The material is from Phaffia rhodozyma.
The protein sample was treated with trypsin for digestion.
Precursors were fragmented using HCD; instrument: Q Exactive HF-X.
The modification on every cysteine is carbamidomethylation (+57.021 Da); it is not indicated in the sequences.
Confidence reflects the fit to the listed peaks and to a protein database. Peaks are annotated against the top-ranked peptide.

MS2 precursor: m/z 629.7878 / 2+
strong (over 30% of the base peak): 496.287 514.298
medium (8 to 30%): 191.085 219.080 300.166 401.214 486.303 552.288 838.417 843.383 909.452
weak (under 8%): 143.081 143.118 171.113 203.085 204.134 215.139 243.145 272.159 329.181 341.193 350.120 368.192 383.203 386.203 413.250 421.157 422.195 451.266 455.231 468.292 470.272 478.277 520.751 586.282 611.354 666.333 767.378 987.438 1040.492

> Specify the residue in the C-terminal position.
K, that is, lysine.

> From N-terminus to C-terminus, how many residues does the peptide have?
Residues: 12.

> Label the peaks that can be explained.
a2 191.085, y2 204.134, b2 219.080, y3 341.193, b3 350.120, b4 421.157, y4 455.231, y10²⁺ 520.751, y5 552.288, y6 666.333, y7 767.378, y8 838.417, y9 909.452, y10 1040.492

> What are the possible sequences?
SMMAATNPNHGK [99%]

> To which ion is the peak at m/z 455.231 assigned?
m/z 455.231 is assigned as y4, that is, the last 4 residues (NHGK), charge 1+.